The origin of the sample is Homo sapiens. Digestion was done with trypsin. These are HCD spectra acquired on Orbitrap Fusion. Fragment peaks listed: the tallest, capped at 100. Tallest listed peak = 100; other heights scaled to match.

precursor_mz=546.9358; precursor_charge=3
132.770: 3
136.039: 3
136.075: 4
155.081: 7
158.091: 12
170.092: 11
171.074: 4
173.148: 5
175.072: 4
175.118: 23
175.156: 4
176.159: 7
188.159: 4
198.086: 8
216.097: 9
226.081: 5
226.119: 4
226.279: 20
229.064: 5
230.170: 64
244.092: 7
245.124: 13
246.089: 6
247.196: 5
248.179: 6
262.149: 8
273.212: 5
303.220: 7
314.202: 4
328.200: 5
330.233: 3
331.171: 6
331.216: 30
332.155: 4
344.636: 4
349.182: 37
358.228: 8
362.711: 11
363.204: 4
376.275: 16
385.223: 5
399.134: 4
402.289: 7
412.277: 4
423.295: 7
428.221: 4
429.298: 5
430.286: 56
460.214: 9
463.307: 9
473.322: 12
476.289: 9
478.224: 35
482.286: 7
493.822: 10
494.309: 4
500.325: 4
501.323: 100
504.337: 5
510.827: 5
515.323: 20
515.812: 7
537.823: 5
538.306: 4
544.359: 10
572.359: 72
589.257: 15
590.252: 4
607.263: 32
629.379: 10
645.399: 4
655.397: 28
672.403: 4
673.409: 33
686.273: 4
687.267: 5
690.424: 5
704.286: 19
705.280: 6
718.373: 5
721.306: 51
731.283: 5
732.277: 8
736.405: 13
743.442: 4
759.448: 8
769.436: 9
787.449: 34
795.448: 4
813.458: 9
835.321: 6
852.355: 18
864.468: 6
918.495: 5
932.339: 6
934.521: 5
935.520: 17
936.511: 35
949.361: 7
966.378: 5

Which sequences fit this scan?
[TMT6plex]-TVAATNMNEESSR (almost certain, 99%)

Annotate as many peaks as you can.
501.32 b3+; 572.36 b4+; 230.17 cleaved tag; 430.29 b2+; 721.31 y6+; 349.18 y3+; 478.22 y4+; 787.45 b6+; 673.41 b5+; 607.26 y5+; 331.22 b1+; 655.40 b5-H2O+; 175.12 y1+; 704.29 y6-NH3+; 852.36 y7+; 589.26 y5-H2O+; 245.12 y2-NH3+; 158.09 y1-NH3+; 473.32 a3+; 460.21 y4-H2O+; 769.44 b6-H2O+; 216.10 int(TN); 198.09 int(TN-H2O); 262.15 y2+; 402.29 a2+; 244.09 int(NE); 303.22 a1+; 949.36 y8-NH3+; 835.32 y7-NH3+; 246.09 int(NM); 331.17 y3-H2O+; 918.50 b7+; 966.38 y8+; 226.08 int(NE-H2O); 175.07 int(SS); 412.28 b2-H2O+; 332.16 y3-NH3+

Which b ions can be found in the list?
b1, b2, b3, b4, b5, b6 and b7.

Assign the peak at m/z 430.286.
The peak at m/z 430.286 belongs to b2+, i.e. the first 2 residues (TV), charge 1+.

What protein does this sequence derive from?
Kinesin-like protein KIF13A (KIF13A, Q9H1H9), residues 208 to 220; it is shared, with other genes numbering 1.